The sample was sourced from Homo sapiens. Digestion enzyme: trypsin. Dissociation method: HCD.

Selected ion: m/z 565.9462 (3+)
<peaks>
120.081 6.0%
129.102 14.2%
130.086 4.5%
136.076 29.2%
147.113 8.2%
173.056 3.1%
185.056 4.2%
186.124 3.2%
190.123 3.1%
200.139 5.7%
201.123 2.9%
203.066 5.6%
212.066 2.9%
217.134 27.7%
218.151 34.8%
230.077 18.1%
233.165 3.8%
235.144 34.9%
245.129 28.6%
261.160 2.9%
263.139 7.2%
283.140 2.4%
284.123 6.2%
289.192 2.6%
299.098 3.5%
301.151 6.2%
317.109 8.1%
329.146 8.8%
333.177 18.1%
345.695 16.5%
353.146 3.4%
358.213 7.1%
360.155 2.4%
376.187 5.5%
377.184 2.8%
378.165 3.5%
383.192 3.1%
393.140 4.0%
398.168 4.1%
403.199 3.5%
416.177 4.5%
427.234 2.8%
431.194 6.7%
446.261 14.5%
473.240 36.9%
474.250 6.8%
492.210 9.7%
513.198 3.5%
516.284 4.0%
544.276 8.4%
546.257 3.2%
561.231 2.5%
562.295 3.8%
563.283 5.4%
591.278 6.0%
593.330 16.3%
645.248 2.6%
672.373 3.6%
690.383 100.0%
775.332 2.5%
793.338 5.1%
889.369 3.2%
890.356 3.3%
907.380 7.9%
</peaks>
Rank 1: YVDGGVSDNVPFIDAK (very strong)
Molecular formula: C76H114N18O26 | Precursor mass error: +0.9 ppm | Cleavages seen: 12 of 15 | Taxon: Homo sapiens | Precursor neutral mass: 1694.817 Da | Order not fixed by the main ion series: Y1-V2, S7-D8
Annotated peaks: 120.081 imm. F | 129.102 y1-H2O | 130.086 y1-NH3 | 136.076 imm. Y | 147.113 y1 | 173.056 DG internal | 185.056 SD-H2O internal | 200.139 y2-H2O | 201.123 y2-NH3 | 203.066 SD internal | 218.151 y2 | 230.077 DN internal | 233.165 FI-CO internal | 235.144 a2 | 245.129 b2-H2O | 261.160 FI internal | 263.139 b2 | 299.098 SDN-H2O internal | 301.151 GGVS internal | 317.109 SDN internal | 329.146 DNV internal | 333.177 y3 | 345.695 y6++ | 358.213 PFI internal | 360.155 b3-H2O | 376.187 FID internal | 378.165 b3 | 416.177 VSDN internal | 446.261 y4 | 473.240 PFID internal | 492.210 b5 | 544.276 y10-H2O++ | 563.283 a6 | 591.278 b6 | 593.330 y5 | 672.373 y6-H2O | 690.383 y6 | 775.332 b8-H2O | 793.338 b8 | 889.369 b9-H2O | 890.356 b9-NH3 | 907.380 b9